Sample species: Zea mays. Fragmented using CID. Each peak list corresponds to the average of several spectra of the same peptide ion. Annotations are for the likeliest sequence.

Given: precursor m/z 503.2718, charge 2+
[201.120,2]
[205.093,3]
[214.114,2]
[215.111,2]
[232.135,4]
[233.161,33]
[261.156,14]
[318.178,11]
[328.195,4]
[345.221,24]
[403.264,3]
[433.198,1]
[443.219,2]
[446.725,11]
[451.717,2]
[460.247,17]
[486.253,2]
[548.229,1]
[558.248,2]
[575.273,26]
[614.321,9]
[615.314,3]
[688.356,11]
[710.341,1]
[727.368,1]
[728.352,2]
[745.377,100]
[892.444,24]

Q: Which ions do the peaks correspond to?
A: 232.14 y2+ +GR, 345.22 y3+ +L, 460.25 y4+ +D, 575.27 y5+ +D, 688.36 y6+ +L, 745.38 y7+ +G, 892.44 y8+ +F, 446.73 y8++, 261.16 b2+ +LF, 318.18 b3+ +G, 215.11 y2-NH3+, 328.20 y3-NH3+, 443.22 y4-NH3+, 558.25 y5-NH3+, 727.37 y7-H2O+, 728.35 y7-NH3+, 233.16 a2+, 205.09 int. FG, 433.20 int. FGLD

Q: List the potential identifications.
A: LFGLDDLGR [99%]

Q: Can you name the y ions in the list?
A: y2, y3, y4, y5, y6, y7 and y8.

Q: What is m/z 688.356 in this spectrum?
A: Peak at m/z 688.356, assigned y6+: the last 6 residues (LDDLGR), charge 1+.

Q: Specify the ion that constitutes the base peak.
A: m/z 745.377 corresponds to y7+, i.e. the last 7 residues (GLDDLGR), charge 1+.